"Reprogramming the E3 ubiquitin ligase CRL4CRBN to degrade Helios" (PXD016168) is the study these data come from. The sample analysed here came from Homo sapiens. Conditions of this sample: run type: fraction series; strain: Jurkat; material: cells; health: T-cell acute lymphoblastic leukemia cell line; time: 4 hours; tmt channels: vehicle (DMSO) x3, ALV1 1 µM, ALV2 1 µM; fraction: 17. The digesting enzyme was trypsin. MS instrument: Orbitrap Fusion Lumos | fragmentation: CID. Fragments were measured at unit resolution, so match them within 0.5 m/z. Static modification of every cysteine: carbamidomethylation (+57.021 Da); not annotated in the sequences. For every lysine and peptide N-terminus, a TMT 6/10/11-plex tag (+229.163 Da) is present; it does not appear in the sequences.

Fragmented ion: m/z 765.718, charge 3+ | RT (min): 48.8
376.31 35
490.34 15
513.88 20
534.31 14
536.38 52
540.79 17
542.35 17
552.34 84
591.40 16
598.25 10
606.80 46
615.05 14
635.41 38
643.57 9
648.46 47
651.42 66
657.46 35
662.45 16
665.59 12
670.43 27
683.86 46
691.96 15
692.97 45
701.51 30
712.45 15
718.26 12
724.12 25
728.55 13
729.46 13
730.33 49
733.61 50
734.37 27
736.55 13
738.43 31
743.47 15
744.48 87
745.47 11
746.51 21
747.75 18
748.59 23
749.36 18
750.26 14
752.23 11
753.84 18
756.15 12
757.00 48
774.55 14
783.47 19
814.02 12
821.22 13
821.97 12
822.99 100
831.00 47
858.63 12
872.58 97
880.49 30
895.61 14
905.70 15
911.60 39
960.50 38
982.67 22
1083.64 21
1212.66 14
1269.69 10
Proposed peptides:
1. SSEHINEGETAM[Dioxidation]LVCK | 90%
Modifications: dioxidation on M12
Chemical formula: C89[13C]8H161N23[15N]2O34S2
Monoisotopic mass: 2294.1288 Da
Bonds covered: 10 of 15
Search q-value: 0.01
Protein: Basigin (BSG, P35613)
Organism: Homo sapiens
Precursor neutral mass: 2294.132 Da
Stretches of unproven order: S1-H4, N6-E7, G8-E9
Matched peaks: 376.31 (y1) | 513.88 (b7(2+)) | 536.38 (y2) | 542.35 (b8(2+) or y7(2+)) | 606.80 (b9(2+) or y8(2+)) | 635.41 (y3) | 648.46 (b10-H2O(2+)) | 657.46 (b10(2+)) | 670.43 (b4) | 683.86 (b11-H2O(2+)) | 692.97 (b11(2+)) | 748.59 (y4) | 757.00 (y11(2+)) | 774.55 (b12(2+)) | 783.47 (b5) | 831.00 (b13(2+)) | 880.49 (b14(2+)) | 911.60 (y5) | 960.50 (b15(2+)) | 982.67 (y6) | 1083.64 (y7) | 1212.66 (y8 or b9) | 1269.69 (y9)